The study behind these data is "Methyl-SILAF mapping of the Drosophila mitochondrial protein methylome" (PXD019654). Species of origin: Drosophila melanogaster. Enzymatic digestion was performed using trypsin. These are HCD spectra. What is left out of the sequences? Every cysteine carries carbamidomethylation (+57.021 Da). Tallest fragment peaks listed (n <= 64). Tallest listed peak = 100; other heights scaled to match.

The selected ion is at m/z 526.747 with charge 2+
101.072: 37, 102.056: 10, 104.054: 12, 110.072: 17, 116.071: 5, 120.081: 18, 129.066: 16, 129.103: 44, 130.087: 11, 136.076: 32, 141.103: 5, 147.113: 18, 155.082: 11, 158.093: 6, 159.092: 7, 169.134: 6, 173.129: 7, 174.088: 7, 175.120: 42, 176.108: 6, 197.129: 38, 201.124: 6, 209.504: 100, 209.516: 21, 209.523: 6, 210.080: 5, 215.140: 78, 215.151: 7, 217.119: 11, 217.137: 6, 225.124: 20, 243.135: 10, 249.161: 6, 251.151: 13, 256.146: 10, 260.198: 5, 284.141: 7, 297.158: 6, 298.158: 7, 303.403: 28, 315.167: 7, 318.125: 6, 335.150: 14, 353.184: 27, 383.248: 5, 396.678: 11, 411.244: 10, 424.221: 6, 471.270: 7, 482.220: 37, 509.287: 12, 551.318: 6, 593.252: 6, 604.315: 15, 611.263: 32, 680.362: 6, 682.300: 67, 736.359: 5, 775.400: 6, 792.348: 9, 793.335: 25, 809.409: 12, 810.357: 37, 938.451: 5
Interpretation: EIQAEFCR, almost certain
Intensity explained: 46% | Cleavages seen: 6 of 7 | Source protein: Oxygen-dependent coproporphyrinogen-III oxidase (Coprox, Q9V3D2) | Protein positions: 95-102 | Measured neutral mass: 1051.479 Da | Termini: one end was not made by the enzyme | Order not shown by the fragments: E1-I2
Peak annotations: imm(Q) (101.072), a1+ (102.056), imm(F) (120.081), y1-NH3+ (158.093), y1+ (175.120), a2+ (215.140), b2-H2O+ (225.124), b2+ (243.135), y2-NH3+ (318.125), y2+ (335.150), b3-H2O+ (353.184), y6-H2O++ (396.678), b4-H2O+ (424.221), y3+ (482.220), y4-H2O+ (593.252), y4+ (611.263), y5+ (682.300), y6-H2O+ (792.348), y6-NH3+ (793.335), y6+ (810.357)